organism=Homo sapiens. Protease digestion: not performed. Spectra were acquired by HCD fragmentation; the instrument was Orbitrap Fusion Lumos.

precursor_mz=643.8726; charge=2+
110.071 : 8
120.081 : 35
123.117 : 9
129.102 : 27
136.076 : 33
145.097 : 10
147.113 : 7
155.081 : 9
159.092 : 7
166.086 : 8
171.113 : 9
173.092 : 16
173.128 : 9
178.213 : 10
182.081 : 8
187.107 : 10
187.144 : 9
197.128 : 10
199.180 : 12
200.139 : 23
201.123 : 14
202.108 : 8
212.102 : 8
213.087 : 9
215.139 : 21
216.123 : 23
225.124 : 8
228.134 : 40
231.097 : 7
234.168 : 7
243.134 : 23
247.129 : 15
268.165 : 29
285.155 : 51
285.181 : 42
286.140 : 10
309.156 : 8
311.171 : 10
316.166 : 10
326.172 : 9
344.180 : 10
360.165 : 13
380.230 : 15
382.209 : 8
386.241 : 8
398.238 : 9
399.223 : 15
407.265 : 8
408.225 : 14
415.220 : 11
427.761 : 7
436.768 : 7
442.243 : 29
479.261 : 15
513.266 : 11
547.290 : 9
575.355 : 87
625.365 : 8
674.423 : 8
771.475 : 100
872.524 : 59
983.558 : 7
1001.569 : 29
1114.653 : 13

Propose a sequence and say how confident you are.
ATLETPVPAFLK (0.99)

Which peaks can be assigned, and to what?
[(771.475, "y7"), (575.355, "y5"), (872.524, "y8"), (120.081, "imm(F)"), (268.165, "b3-H2O"), (1001.569, "y9"), (129.102, "y1-H2O"), (243.134, "internal LE"), (215.139, "internal TL"), (173.092, "b2"), (1114.653, "y10"), (415.220, "b4"), (344.180, "internal TLE"), (197.128, "internal PV"), (316.166, "internal PAF"), (145.097, "a2"), (213.087, "internal ET-H2O"), (187.144, "internal TL-CO"), (155.081, "b2-H2O"), (326.172, "internal TLE-H2O"), (386.241, "y7^2"), (225.124, "internal LE-H2O"), (407.265, "y3"), (674.423, "y6"), (147.113, "y1"), (983.558, "y9-H2O"), (436.768, "y8^2"), (231.097, "internal ET"), (427.761, "y8-H2O^2")]

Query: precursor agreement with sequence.
From the calculated m/z, 643.8714, an error of +1.9 ppm follows.

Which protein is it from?
Nestin (NES, P48681), residues 362 to 373.